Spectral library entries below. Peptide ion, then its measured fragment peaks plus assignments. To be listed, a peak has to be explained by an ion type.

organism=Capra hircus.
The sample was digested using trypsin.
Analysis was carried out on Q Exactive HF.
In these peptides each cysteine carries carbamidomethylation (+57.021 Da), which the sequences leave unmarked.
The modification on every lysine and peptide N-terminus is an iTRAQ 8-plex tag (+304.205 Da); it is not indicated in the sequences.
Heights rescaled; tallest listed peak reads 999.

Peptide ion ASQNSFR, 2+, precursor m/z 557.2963
peak_mz:774.397, relInt:81, annotation:b5-H2O
peak_mz:738.351, relInt:417, annotation:y6
peak_mz:720.332, relInt:44, annotation:y6-H2O
peak_mz:705.380, relInt:151, annotation:b4
peak_mz:651.319, relInt:138, annotation:y5
peak_mz:634.298, relInt:91, annotation:y5-NH3
peak_mz:633.308, relInt:37, annotation:y5-H2O
peak_mz:591.339, relInt:180, annotation:b3
peak_mz:573.326, relInt:68, annotation:b3-H2O
peak_mz:563.343, relInt:71, annotation:a3
peak_mz:548.795, relInt:79, annotation:parent-NH3²⁺
peak_mz:523.266, relInt:157, annotation:y4
peak_mz:506.236, relInt:184, annotation:y4-NH3
peak_mz:463.279, relInt:182, annotation:b2
peak_mz:445.265, relInt:75, annotation:b2-H2O
peak_mz:409.218, relInt:153, annotation:y3
peak_mz:392.194, relInt:101, annotation:y3-NH3
peak_mz:376.246, relInt:547, annotation:b1
peak_mz:349.147, relInt:52, annotation:internal-NSF
peak_mz:348.250, relInt:57, annotation:a1
peak_mz:330.140, relInt:105, annotation:internal-SQN
peak_mz:322.187, relInt:132, annotation:y2
peak_mz:305.161, relInt:201, annotation:y2-NH3
peak_mz:175.119, relInt:999, annotation:y1
peak_mz:158.092, relInt:345, annotation:y1-NH3
peak_mz:112.087, relInt:164, annotation:immonium R-NH3
peak_mz:101.071, relInt:210, annotation:immonium Q
Certainty: very strong

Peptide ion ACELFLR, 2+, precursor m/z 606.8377
peak_mz:925.487, relInt:203, annotation:b5
peak_mz:837.430, relInt:223, annotation:y6
peak_mz:778.406, relInt:300, annotation:b4
peak_mz:677.393, relInt:129, annotation:y5
peak_mz:548.356, relInt:231, annotation:y4
peak_mz:536.279, relInt:134, annotation:b2
peak_mz:435.271, relInt:156, annotation:y3
peak_mz:418.241, relInt:120, annotation:y3-NH3
peak_mz:403.165, relInt:148, annotation:internal-CEL
peak_mz:376.245, relInt:283, annotation:b1
peak_mz:305.210, relInt:130, annotation:tag ion
peak_mz:288.203, relInt:80, annotation:y2
peak_mz:271.177, relInt:216, annotation:y2-NH3
peak_mz:175.119, relInt:999, annotation:y1
peak_mz:158.092, relInt:274, annotation:y1-NH3
peak_mz:133.043, relInt:112, annotation:immonium C(cam)
peak_mz:112.087, relInt:141, annotation:immonium R-NH3
peak_mz:102.055, relInt:161, annotation:immonium E
Certainty: very strong